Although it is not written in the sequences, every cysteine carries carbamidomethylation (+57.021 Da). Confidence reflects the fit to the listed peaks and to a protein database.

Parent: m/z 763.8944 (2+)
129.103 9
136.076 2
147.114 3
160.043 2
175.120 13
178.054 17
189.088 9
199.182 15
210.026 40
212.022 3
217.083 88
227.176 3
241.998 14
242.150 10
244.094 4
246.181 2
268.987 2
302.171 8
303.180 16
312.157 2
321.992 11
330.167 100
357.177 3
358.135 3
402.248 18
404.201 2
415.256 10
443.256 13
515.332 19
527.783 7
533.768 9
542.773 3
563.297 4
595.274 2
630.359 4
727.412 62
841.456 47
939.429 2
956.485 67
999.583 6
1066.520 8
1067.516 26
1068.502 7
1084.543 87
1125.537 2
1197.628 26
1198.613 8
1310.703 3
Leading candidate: SELIQDNPDLVQR
Chance of being right: 0.99
Runners-up: none found
PTMs: none; Monoisotopic mass: 1525.7736 Da; Precursor mass error: +0.4 ppm; Intensity explained: 82%; Bonds covered: 11 of 12
Fragment annotation:
175.120 y1
303.180 y2
402.248 y3
515.332 y4
630.359 y5
727.412 y6
841.456 y7
956.485 y8
1084.543 y9
542.773 y9^2+
1197.628 y10
1310.703 y11
217.083 b2
330.167 b3
443.256 b4
1125.537 b10
1067.516 y9-NH3
533.768 y9-H2O^2+
312.157 b3-H2O
189.088 a2
302.171 a3
415.256 a4
199.182 LI-CO internal
227.176 LI internal
242.150 IQ internal
244.094 QD internal
357.177 IQD internal
358.135 QDN internal

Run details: The sample was digested using trypsin. The data come from Q Exactive.